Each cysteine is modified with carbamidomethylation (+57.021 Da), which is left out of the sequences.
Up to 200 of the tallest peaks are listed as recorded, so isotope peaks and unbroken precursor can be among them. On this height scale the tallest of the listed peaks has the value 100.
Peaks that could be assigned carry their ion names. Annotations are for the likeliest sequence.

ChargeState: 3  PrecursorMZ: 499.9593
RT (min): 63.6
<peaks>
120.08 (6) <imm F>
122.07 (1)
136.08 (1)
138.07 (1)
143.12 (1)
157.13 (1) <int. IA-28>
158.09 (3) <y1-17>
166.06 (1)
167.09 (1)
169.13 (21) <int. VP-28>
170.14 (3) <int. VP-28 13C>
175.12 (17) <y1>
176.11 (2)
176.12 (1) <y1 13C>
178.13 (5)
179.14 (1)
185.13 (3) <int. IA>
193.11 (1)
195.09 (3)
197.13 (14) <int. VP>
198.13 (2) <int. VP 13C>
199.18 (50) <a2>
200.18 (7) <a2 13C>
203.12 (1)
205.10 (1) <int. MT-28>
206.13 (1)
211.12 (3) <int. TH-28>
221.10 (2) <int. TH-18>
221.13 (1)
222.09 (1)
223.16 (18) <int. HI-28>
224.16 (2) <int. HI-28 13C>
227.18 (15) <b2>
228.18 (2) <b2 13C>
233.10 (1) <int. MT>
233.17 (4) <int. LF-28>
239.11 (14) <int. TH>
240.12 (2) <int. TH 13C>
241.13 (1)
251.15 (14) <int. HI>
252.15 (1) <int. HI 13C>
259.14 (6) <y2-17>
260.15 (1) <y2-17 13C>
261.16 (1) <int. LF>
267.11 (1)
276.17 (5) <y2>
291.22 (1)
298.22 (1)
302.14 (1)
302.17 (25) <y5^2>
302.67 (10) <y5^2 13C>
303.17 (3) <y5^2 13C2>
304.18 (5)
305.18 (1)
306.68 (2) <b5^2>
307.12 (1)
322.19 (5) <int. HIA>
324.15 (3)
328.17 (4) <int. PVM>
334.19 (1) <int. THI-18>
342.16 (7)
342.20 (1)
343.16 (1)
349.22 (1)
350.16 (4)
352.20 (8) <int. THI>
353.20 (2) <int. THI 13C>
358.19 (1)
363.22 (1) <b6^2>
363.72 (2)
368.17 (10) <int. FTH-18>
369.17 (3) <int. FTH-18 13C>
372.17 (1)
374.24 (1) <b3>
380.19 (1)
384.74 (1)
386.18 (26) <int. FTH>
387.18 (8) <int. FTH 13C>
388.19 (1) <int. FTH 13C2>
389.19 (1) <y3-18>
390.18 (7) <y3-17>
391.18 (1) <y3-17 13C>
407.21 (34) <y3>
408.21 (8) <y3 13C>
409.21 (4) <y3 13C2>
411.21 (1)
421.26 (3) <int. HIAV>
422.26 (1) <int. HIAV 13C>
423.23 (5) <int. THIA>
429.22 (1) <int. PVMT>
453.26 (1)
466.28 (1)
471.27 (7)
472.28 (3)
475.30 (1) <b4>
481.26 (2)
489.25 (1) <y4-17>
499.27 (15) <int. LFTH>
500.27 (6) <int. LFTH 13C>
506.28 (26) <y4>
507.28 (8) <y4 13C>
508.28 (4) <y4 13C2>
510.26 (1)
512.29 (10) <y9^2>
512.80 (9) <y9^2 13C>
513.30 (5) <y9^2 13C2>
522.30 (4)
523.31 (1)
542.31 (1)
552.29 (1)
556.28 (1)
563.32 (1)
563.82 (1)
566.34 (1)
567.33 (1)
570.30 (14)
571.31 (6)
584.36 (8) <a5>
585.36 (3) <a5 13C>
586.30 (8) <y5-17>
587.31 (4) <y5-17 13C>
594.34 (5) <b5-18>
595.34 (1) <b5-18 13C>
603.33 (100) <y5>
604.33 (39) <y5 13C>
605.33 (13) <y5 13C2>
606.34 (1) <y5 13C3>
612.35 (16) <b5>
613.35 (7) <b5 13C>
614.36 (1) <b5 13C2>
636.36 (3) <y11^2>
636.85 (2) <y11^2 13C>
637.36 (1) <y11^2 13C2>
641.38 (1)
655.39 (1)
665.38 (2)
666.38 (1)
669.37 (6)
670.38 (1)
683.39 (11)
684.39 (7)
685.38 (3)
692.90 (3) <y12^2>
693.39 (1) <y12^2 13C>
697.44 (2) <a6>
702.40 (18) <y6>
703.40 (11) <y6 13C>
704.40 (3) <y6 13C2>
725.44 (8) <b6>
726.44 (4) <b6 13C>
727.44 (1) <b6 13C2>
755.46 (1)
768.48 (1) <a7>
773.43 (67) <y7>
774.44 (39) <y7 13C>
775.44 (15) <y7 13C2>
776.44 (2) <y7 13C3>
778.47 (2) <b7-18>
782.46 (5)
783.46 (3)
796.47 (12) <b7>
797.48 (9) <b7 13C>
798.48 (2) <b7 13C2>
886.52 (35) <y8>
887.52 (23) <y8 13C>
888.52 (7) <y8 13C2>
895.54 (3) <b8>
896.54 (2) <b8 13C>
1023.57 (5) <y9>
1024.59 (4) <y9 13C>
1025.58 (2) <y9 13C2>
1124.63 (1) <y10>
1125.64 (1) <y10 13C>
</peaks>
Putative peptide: ILFTHIAVPVMTR
Assignment confidence: confident
Mods: none | Calculated mass: 1496.8537 Da | Precursor mass error: +1.6 ppm | Taxon: Mycobacterium tuberculosis | Observed mass: 1496.856 Da

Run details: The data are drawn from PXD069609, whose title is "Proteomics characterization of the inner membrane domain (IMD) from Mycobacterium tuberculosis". The sample comes from Mycobacterium tuberculosis TBR27. Experimental condition: material: inner membrane domain fraction; medium: Middlebrook 7H9 with OADC. Protease for the digest: trypsin. Measured on Q Exactive.